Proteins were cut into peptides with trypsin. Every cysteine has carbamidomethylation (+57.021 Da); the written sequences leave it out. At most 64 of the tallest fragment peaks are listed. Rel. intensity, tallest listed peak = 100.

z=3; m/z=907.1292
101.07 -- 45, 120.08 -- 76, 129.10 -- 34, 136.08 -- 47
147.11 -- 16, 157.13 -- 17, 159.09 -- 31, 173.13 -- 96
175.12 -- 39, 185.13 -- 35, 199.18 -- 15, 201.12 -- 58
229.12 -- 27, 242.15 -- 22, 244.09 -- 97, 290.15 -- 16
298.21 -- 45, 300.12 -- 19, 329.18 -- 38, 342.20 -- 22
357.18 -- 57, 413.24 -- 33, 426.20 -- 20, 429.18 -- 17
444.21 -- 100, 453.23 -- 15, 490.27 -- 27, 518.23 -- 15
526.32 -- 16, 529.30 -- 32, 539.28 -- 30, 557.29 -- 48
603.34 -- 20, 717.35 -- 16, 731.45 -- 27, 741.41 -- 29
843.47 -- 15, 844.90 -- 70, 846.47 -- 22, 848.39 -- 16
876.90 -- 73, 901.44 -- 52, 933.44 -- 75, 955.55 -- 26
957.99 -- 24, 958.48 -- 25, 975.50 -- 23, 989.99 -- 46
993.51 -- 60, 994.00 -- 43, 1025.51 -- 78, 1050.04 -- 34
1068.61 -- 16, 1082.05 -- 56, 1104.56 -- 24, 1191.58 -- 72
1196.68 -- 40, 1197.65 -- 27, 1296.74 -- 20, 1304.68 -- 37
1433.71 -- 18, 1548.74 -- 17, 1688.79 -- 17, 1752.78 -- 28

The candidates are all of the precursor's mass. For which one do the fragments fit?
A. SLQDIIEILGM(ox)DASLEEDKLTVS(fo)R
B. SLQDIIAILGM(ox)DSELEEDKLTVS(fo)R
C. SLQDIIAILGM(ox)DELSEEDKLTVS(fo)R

Candidate C, SLQDIIAILGM(ox)DELSEEDKLTVS(fo)R. The matched b and y ions number 15 for A, 23 for B and 25 for C.

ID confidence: good
Ion assignments: 101.07 -> Imm-Q, 157.13 -> internal IA-CO, 173.13 -> a2, 175.12 -> y1, 185.13 -> internal IA, 201.12 -> b2, 229.12 -> internal DI, 242.15 -> internal LQ, 244.09 -> internal QD, 290.15 -> y2, 298.21 -> internal IIA, 329.18 -> b3, 342.20 -> internal DII, 357.18 -> internal LQD, 413.24 -> internal DIIA, 426.20 -> b4-H2O, 444.21 -> b4, 490.27 -> y4, 529.30 -> a5, 539.28 -> b5-H2O, 557.29 -> b5, 603.34 -> y5, 717.35 -> y12++, 731.45 -> y6, 741.41 -> b7, 844.90 -> y15-CH4SO++, 846.47 -> y7, 848.39 -> y14++, 876.90 -> y15++, 901.44 -> precursor-NH3+++, 933.44 -> y16++, 958.48 -> y8-NH3, 975.50 -> y8, 989.99 -> y17++, 1025.51 -> y18++, 1050.04 -> y19-CH4SO++, 1082.05 -> y19++, 1104.56 -> y9, 1191.58 -> y10, 1304.68 -> y11, 1433.71 -> y12, 1548.74 -> y13, 1752.78 -> y15